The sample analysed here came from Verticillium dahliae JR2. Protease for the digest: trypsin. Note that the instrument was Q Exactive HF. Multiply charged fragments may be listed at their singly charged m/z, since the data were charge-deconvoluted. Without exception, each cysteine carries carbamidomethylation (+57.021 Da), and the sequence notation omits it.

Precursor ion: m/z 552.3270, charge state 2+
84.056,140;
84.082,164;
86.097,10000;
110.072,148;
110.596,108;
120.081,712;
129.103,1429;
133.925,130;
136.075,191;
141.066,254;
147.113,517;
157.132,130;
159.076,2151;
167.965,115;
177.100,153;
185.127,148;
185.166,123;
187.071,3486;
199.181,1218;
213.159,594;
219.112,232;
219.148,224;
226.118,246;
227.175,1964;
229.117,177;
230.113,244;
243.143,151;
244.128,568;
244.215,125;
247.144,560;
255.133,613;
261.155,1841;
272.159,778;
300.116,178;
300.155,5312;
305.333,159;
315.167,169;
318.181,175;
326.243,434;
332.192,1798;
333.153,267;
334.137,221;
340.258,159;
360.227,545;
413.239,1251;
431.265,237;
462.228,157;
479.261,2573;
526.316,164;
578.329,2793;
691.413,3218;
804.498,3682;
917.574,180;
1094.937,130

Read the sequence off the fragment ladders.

The neutral mass of the precursor (m/z 552.3270, 2+) is 1102.639 Da.

y-ion series, C-terminus onward, starting at 19.018 (water plus a proton):
y1 147.113: +128.095 = K
y2 261.155: +114.042 = N
y3 332.192: +71.037 = A
y4 479.261: +147.069 = F
y5 578.329: +99.068 = V
y6 691.413: +113.084 = L/I
y7 804.498: +113.085 = L/I
y8 917.574: +113.076 = L/I
From the last y ion to the intact peptide (MH+): 186.07 = a gap that may be W, or A + D, or E + G (this step gives no order)

Beginning at a proton (1.007), read the b ions from the N-terminus:
b? 187.071: +186.064 = a gap that may be W, or A + D, or E + G (this step gives no order)
b? 300.155: +113.084 = L/I
b? 413.239: +113.084 = L/I

Together the steps give {186.064}LLLVFANK, with each open stretch written as its mass. Each L may be isoleucine.

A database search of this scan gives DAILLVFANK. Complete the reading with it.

186.064 Da is DA, whose residues add up to 186.064.
Calculated mass 1102.639 Da; observed 1102.639 Da.

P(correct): 99%
Labelled peaks: 147.113 = y1; 261.155 = y2; 332.192 = y3; 479.261 = y4; 578.329 = y5; 691.413 = y6; 804.498 = y7; 917.574 = y8; 187.071 = b2; 300.155 = b3; 413.239 = b4; 129.103 = y1-H2O; 243.143 = y2-H2O; 244.128 = y2-NH3; 315.167 = y3-NH3; 159.076 = a2; 272.159 = a3; 157.132 = internal AI-CO; 185.127 = internal AI; 185.166 = internal LV-CO; 199.181 = internal IL-CO; 213.159 = internal LV; 219.112 = internal FA; 219.148 = internal VF-CO; 227.175 = internal IL; 247.144 = internal VF; 318.181 = internal VFA; 326.243 = internal LLV; 333.153 = internal FAN; 340.258 = internal ILL; 360.227 = internal LVF; 431.265 = internal LVFA; 84.082 = imm(K-NH3); 86.097 = imm(L/I); 120.081 = imm(F)